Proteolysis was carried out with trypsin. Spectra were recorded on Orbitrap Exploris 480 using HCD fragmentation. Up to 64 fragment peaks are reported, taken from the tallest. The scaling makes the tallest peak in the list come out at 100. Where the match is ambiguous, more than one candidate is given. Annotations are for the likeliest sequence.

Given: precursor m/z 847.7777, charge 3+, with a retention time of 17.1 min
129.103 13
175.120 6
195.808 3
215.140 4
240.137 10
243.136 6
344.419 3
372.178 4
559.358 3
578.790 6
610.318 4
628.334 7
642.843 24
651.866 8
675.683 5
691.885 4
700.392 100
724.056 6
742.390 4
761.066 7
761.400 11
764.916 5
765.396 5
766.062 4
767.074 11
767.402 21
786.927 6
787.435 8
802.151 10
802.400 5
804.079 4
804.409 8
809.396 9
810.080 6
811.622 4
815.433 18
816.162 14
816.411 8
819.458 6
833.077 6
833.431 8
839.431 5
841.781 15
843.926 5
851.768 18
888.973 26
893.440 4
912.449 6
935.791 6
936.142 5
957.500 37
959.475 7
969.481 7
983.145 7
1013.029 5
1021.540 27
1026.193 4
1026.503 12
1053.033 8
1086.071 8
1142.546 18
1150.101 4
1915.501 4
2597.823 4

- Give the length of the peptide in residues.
  Residue count: 21.

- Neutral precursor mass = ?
  2540.311 Da; that is (m/z − 1.00728) times 3.

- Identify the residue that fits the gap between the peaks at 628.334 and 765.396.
  The spacing comes out at 137.062. That corresponds to histidine (H), residue mass 137.059.

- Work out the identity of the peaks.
  y1 +R 175.120 | y5 559.358 | y11^2 651.866 | y12^2 +P 700.392 | y13^2 +E 764.916 | y14^2 +T 815.433 | y15^2 +F 888.973 | y16^2 +H 957.500 | y17^2 +Q 1021.540 | y18^3 +K 724.056 | y19^2 +E 1150.101 | y19^3 767.074 | y20^3 +E 810.080 | b2 +LE 243.136 | b3 +E 372.178 | b5 +KQ 628.334 | b6 +H 765.396 | b9 +FTE 1142.546 | y12-NH3^2 691.885 | y17-NH3^2 1013.029 | b5-H2O 610.318 | a2 215.140 | parent-H2O^3 841.781 | y19^3+i 767.402

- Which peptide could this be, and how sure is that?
  LEEKQHFTEPPPRYTEATLVR
Match probability: 0.99